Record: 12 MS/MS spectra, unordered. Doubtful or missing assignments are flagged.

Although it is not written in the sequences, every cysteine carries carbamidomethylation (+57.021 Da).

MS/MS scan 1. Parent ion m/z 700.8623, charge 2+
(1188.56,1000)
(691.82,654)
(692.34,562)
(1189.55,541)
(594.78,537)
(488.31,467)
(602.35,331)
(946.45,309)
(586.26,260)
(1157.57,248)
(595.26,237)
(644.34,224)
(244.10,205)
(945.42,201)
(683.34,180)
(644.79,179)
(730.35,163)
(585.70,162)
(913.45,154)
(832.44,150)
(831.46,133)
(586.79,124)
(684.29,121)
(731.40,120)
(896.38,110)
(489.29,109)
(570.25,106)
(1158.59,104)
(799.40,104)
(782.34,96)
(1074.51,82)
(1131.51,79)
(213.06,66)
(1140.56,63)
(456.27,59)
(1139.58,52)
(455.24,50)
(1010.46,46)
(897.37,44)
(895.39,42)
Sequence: IVGGQN(deam)TQNPFPK
Confidence: 55%
Next best: IVGGQ(deam)NTQNPFPK [40%]
Localization is not certain.
Protein match: Probable periplasmic serine endoprotease DegP-like (BAE27_11610, A0A1E7YVL6)
Precursor neutral mass: 1399.710 Da
Assigned peaks for the leading candidate: 244.10 (y2 +PK), 488.31 (y4 +PF), 602.35 (y5 +N), 730.35 (y6 +Q), 831.46 (y7 +T), 946.45 (y8 +N(deam)), 1074.51 (y9 +Q), 1131.51 (y10 +G), 1188.56 (y11 +G), 594.78 (y11^2), 644.34 (y12^2 +V), 213.06 (b2 +IV), 455.24 (b5 +GGQ), 570.25 (b6 +N(deam)), 799.40 (b8 +TQ), 913.45 (b9 +N), 1010.46 (b10 +P), 1157.57 (b11 +F), 782.34 (b8-NH3), 895.39 (b9-H2O), 896.38 (b9-NH3), 1139.58 (b11-H2O), 1140.56 (b11-NH3), 691.82 (precursor-H2O^2), 489.29 (y4 13C), 897.37 (b9-NH3 13C), 1158.59 (b11 13C), 1189.55 (y11 13C)

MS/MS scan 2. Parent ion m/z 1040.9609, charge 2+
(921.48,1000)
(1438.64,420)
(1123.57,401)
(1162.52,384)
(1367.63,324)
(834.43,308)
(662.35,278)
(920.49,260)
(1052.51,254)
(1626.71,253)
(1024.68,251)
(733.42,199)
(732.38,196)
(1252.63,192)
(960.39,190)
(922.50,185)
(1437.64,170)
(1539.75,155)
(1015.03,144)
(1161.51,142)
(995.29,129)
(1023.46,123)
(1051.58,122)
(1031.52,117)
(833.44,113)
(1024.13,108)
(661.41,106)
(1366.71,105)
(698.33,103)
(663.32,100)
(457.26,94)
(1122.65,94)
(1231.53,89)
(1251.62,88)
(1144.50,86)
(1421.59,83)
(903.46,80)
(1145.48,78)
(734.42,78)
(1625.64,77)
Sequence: ANAAQSTADQ(deam)AMSTANSANQK
Confidence: 80%
Next best: ANAAQSTADQAMSTANSANQ(deam)K [5%]
Localization is not certain.
Protein match: Lipoprotein (BAE27_07900, A0A1E7YZ59)
Precursor neutral mass: 2079.907 Da
Assigned peaks for the leading candidate: 661.41 (y6), 732.38 (y7 +A), 833.44 (y8 +T), 920.49 (y9 +S), 1051.58 (y10 +M), 1122.65 (y11 +A), 1251.62 (y12 +Q(deam)), 1366.71 (y13 +D), 1437.64 (y14 +A), 1625.64 (y16 +ST), 1161.51 (b12), 903.46 (y9-NH3), 698.33 (b8-NH3), 1144.50 (b12-NH3), 1231.53 (b13-NH3), 1145.48 (b12-NH3 13C)

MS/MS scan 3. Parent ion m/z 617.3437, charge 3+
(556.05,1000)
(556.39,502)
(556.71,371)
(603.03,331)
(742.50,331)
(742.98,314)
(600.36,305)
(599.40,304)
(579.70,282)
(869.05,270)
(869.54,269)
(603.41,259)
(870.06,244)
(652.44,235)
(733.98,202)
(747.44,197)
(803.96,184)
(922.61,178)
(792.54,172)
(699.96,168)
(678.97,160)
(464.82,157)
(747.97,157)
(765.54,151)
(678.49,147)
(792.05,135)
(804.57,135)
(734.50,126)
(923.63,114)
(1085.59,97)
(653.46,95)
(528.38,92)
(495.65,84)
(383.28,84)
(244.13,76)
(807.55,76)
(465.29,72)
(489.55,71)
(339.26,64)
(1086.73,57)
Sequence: IAT(-h2o)VQQAIDYISAHLPK
Confidence: 85%
PTMs: dehydration on T3
Calculated mass: 1849.0098 Da
Protein match: Acyl carrier protein (acpP, A0A1E7YRR4)
Precursor neutral mass: 1849.009 Da
Assigned peaks: 244.13 (y2 +PK), 652.44 (y6), 765.54 (y7 +I), 383.28 (y7^2), 464.82 (y8^2 +Y), 678.49 (y12^2), 742.50 (y13^2 +Q), 792.05 (y14^2 +V), 528.38 (y14^3), 556.05 (y15^3 +T(-h2o)), 869.05 (y16^2 +A), 807.55 (b8), 922.61 (b9 +D), 1085.59 (b10 +Y), 803.96 (b15^2), 489.55 (y13-H2O^3), 495.65 (y13^3 or b5), 747.44 (b14^2 or y7-H2O), 653.46 (y6 13C), 923.63 (b9 13C), 1086.73 (b10 13C)

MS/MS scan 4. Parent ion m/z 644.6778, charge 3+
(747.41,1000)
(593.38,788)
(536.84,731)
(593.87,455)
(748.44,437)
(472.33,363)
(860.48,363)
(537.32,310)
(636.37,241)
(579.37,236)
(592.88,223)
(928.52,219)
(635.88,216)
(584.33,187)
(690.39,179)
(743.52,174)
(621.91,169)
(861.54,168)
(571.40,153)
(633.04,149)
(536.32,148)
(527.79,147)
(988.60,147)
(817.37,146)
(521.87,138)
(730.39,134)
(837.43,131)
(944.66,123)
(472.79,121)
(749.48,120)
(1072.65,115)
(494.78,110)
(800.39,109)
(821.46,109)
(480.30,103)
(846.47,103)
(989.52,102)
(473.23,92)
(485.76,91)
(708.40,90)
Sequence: IPAHN(deam)LPTVQLGNSNDLK
Confidence: 70%
Next best: IPAHNLPTVQ(deam)LGNSNDLK [5%]
Localization is not certain.
Precursor neutral mass: 1931.012 Da
Assigned peaks for the leading candidate: 690.39 (y6), 747.41 (y7 +G), 860.48 (y8 +L), 988.60 (y9 +Q), 494.78 (y9^2), 944.66 (b9), 472.79 (b9^2), 1072.65 (b10 +Q), 536.84 (b10^2), 593.38 (b11^2 +L), 621.91 (b12^2 +G), 730.39 (y7-NH3), 748.44 (y7 13C), 989.52 (y9 13C)

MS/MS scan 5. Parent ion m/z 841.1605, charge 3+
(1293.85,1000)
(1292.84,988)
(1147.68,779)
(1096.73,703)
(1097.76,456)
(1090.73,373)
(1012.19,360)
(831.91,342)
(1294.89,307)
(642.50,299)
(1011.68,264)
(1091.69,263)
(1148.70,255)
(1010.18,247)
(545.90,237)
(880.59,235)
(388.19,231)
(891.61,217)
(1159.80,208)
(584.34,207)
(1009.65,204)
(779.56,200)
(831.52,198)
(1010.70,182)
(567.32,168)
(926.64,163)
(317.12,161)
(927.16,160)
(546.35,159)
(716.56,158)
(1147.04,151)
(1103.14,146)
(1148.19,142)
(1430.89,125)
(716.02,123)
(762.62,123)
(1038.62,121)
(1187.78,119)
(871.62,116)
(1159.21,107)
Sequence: EAQGLGLAPKPVIVGPITYLWLGK via the M+1 peak
Confidence: 90%
PTMs: none
Calculated mass: 2519.4516 Da
Protein match: 5-methyltetrahydropteroyltriglutamate--homocysteine methyltransferase (metE, A0A1E7YXM6)
Precursor neutral mass: 2520.460 Da (M+1 peak)
Assigned peaks: 317.12 (y3 +LGK), 779.56 (y6 +YLW), 880.59 (y7 +T), 1090.73 (y9 +PI), 545.90 (y9^2), 1147.68 (y10 +G), 926.64 (y17^2), 1011.68 (y19^2 +GL), 1096.73 (y21^2 +GL), 1430.89 (b15), 716.02 (b15^2), 871.62 (b18^2 +PIT), 1009.65 (b20^2 +YL), 1159.21 (b22^2 +WL), 762.62 (y6-NH3), 1091.69 (y9 13C)

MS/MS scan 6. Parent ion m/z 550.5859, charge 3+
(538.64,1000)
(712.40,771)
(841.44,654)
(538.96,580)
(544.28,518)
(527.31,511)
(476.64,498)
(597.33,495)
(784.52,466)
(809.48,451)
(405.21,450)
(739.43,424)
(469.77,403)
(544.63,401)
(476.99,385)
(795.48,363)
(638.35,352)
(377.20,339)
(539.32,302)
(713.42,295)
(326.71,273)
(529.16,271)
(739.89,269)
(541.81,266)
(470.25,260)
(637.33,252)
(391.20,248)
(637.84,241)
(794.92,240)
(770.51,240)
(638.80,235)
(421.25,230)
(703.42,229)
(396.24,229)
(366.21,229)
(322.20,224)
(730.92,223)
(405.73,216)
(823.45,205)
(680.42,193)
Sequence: ATAHWLEEN(deam)GYTEK
Confidence: 99%
PTMs: deamidation on N9
Calculated mass: 1648.7369 Da
Precursor neutral mass: 1648.736 Da
Assigned peaks: 377.20 (y3 +TEK), 597.33 (y5 +GY), 712.40 (y6 +N(deam)), 841.44 (y7 +E), 421.25 (y7^2), 739.43 (y12^2), 680.42 (b6), 809.48 (b7 +E), 405.21 (b7^2), 637.33 (b11^2), 823.45 (y7-H2O), 396.24 (b7-H2O^2), 469.77 (b8^2 or y11^3), 527.31 (b9^2 or y13^3), 544.63 (precursor-H2O^3), 713.42 (y6 13C)

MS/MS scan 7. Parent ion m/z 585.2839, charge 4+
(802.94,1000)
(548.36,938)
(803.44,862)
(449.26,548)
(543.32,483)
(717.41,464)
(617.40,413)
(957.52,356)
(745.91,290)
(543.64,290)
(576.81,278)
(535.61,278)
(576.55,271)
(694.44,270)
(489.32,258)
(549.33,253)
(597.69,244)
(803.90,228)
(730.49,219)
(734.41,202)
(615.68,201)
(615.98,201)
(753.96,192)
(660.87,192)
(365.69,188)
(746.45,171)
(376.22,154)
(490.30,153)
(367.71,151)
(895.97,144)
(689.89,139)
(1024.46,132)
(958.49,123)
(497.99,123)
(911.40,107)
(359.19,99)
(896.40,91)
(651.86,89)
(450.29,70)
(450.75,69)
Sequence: RHGLDN(deam)YRGYSLGNWVCAAK
Confidence: 75%
Next best: R(cit)HGLDNYRGYSLGNWVCAAK [5%]; RHGLDNYR(cit)GYSLGNWVCAAK [5%]
Localization is not certain.
Protein match: Lysozyme C (LYZ, P00698)
Precursor neutral mass: 2337.106 Da
Assigned peaks for the leading candidate: 449.26 (y4), 548.36 (y5 +V), 734.41 (y6 +W), 367.71 (y6^2), 694.44 (b6), 617.40 (b10^2), 660.87 (b11^2 +S), 717.41 (b12^2 +L), 745.91 (b13^2 +G), 802.94 (b14^2 +N), 895.97 (b15^2 +W), 651.86 (b11-H2O^2), 450.29 (y4 13C), 549.33 (y5 13C)

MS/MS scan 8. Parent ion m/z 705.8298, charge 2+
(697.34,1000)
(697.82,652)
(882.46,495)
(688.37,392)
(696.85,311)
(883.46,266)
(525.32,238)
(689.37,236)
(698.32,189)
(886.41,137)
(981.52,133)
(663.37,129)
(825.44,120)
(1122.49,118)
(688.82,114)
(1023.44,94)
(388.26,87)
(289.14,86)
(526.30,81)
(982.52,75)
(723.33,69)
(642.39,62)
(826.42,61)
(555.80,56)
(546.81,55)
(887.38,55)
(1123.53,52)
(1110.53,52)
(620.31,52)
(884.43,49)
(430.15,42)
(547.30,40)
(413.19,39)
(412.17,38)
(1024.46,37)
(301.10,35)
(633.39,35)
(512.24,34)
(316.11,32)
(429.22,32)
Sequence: NGQ(deam)EVGHYHVGGR
Confidence: 65%
Next best: N(deam)GQEVGHYHVGGR [30%]
Localization is not certain.
Protein match: TetH (tetH, A4ZV25)
Precursor neutral mass: 1409.645 Da
Assigned peaks for the leading candidate: 289.14 (y3 +GGR), 388.26 (y4 +V), 525.32 (y5 +H), 688.37 (y6 +Y), 825.44 (y7 +H), 882.46 (y8 +G), 981.52 (y9 +V), 1110.53 (y10 +E), 555.80 (y10^2), 620.31 (y11^2 +Q(deam)), 301.10 (b3 +NGQ(deam)), 430.15 (b4 +E), 723.33 (b7 +VGH), 886.41 (b8 +Y), 1023.44 (b9 +H), 1122.49 (b10 +V), 546.81 (y10-H2O^2), 412.17 (b4-H2O), 413.19 (b4-NH3), 512.24 (b5-NH3), 696.85 (precursor-H2O^2), 526.30 (y5 13C), 826.42 (y7 13C), 883.46 (y8 13C), 887.38 (b8 13C), 982.52 (y9 13C), 1024.46 (b9 13C), 1123.53 (b10 13C)

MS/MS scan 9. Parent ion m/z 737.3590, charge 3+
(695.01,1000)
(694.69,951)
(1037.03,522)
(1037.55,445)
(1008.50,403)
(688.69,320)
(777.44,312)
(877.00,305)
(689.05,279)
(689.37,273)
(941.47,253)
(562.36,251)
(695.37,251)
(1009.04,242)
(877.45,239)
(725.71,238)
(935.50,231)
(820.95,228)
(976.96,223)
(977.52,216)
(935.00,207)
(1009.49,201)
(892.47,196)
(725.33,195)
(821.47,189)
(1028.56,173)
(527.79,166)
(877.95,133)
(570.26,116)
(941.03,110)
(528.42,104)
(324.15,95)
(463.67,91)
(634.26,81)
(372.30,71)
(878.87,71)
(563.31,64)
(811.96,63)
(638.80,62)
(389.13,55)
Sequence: HGFIDRAEQYTN(deam)SQGTTRK
Confidence: 90%
Next best: HGFIDRAEQYTNSQ(deam)GTTRK [5%]
Localization is not certain.
PTMs: deamidation on N12
Calculated mass: 2209.0512 Da
Precursor neutral mass: 2209.055 Da
Assigned peaks for the leading candidate: 562.36 (y5), 777.44 (y7 +SQ), 389.13 (y7^2), 892.47 (y8 +N(deam)), 820.95 (y14^2), 935.00 (y16^2 +ID), 1008.50 (y17^2 +F), 1037.03 (y18^2 +G), 570.26 (b5), 463.67 (b8^2 +RAE), 527.79 (b9^2 +Q), 688.69 (b18^3), 811.96 (y14-H2O^2), 324.15 (b3-H2O), 563.31 (y5 13C)

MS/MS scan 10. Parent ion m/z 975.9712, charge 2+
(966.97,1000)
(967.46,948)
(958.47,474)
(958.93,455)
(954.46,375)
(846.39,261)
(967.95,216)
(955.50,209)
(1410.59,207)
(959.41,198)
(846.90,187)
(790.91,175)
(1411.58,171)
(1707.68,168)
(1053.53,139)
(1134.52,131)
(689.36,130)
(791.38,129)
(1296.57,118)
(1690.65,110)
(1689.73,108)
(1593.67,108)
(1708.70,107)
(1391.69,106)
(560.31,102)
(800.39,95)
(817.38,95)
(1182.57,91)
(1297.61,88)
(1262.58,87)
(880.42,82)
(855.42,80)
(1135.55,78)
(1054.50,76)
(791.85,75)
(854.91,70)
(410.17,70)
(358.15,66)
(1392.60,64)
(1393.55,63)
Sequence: ELQGLNNQ(deam)VHQEAMNPK
Confidence: 90%
PTMs: deamidation on Q8
Calculated mass: 1949.9265 Da
Precursor neutral mass: 1949.928 Da
Assigned peaks: 358.15 (y3 +NPK), 560.31 (y5 +AM), 689.36 (y6 +E), 817.38 (y7 +Q), 954.46 (y8 +H), 1053.53 (y9 +V), 1182.57 (y10 +Q(deam)), 1296.57 (y11 +N), 1410.59 (y12 +N), 790.91 (y14^2 +GL), 854.91 (y15^2 +Q), 1134.52 (b10), 1262.58 (b11 +Q), 1391.69 (b12 +E), 1593.67 (b14 +AM), 1707.68 (b15 +N), 800.39 (y7-NH3), 410.17 (b4-H2O), 880.42 (b8-H2O), 1689.73 (b15-H2O), 966.97 (precursor-H2O^2), 955.50 (y8 13C), 1054.50 (y9 13C), 1135.55 (b10 13C), 1297.61 (y11 13C), 1411.58 (y12 13C), 1690.65 (b15-H2O 13C)

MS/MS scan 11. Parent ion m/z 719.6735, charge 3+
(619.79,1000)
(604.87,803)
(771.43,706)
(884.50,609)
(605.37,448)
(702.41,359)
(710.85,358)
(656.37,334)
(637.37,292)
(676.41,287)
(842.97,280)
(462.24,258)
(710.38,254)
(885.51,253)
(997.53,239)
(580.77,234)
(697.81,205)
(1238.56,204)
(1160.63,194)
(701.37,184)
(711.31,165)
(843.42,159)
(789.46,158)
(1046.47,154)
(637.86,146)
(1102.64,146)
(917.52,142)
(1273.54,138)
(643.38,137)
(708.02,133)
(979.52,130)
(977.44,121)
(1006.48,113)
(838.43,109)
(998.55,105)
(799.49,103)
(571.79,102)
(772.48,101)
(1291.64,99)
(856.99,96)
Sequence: N(deam)DNQSESRDLLLDTEAHAK
Confidence: 30%
Next best: NDNQ(deam)SESRDLLLDTEAHAK [30%]; NDN(deam)QSESRDLLLDTEAHAK [25%]
Localization is not certain.
Precursor neutral mass: 2155.999 Da
Assigned peaks for the leading candidate: 656.37 (y6), 771.43 (y7 +D), 884.50 (y8 +L), 997.53 (y9 +L), 799.49 (y14^2), 842.97 (y15^2 +S), 605.37 (y16^3 +Q), 1160.63 (b10), 580.77 (b10^2), 1273.54 (b11 +L), 637.37 (b11^2), 979.52 (y9-H2O), 571.79 (b10-H2O^2), 772.48 (y7 13C), 885.51 (y8 13C), 998.55 (y9 13C)

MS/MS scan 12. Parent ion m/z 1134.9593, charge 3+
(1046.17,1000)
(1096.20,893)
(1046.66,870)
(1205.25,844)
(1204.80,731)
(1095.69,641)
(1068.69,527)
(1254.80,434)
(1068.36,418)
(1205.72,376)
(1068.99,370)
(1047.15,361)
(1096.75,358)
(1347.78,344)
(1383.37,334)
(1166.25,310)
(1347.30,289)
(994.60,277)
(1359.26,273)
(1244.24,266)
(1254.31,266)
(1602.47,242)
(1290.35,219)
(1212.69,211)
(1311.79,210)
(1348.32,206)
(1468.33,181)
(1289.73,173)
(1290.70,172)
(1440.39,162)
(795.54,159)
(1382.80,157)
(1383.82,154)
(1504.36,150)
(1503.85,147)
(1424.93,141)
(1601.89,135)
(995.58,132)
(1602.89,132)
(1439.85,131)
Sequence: AQPVELADAVFAVPYNEALLHQVVVAQLAGLR via the M+1 peak
Confidence: 90%
PTMs: none
Calculated mass: 3400.8507 Da
Protein match: Large ribosomal subunit protein uL4 (rplD, A0A1E7YR25)
Precursor neutral mass: 3401.856 Da (M+1 peak)
Assigned peaks: 1046.17 (y19^2), 1095.69 (y20^2 +V), 1204.80 (y22^2 +FA), 1254.31 (y23^2 +V), 1289.73 (y24^2 +A), 1347.30 (y25^2 +D), 1382.80 (y26^2 +A), 1503.85 (y28^2 +EL), 1601.89 (y30^2 +PV), 1068.69 (y30^3), 994.60 (b10), 1212.69 (b12 +FA), 1311.79 (b13 +V), 995.58 (b10 13C)

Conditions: The sample comes from Acidithiobacillus caldus. Part of a biomining project studying planktonic and mineral-attached (biofilm) cells of acidophilic bacteria during chalcopyrite bioleaching, alone or in combinations and inoculation orders. This dataset holds proteomes of planktonic Acidithiobacillus caldus cells. enzyme=trypsin. Spectra from LTQ Orbitrap Elite. MS2 resolution: low (0.5 m/z tolerance).